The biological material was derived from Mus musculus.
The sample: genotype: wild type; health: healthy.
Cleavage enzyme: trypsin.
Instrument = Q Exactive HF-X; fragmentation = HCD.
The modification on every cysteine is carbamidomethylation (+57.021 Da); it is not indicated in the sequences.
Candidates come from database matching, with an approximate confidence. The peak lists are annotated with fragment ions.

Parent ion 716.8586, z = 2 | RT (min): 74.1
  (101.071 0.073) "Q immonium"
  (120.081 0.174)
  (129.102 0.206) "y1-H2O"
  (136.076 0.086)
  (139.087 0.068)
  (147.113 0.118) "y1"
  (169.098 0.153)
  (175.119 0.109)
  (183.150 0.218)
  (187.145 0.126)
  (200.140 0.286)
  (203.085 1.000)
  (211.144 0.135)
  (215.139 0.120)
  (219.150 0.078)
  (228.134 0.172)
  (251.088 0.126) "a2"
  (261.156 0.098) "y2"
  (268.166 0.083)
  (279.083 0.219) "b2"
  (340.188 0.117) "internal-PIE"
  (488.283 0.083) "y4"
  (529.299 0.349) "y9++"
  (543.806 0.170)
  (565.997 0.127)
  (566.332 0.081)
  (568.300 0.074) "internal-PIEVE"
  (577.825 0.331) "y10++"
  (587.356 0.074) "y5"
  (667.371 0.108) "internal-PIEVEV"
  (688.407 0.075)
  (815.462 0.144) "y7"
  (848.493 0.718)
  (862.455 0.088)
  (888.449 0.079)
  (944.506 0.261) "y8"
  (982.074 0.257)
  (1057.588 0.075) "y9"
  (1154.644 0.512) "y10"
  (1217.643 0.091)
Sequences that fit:
1) MM(+15.99)PIEVEVQVNK (confidence 0.50)
2) M(+15.99)MPIEVEVQVNK (confidence 0.40)
Precursor neutral mass: 1431.703 Da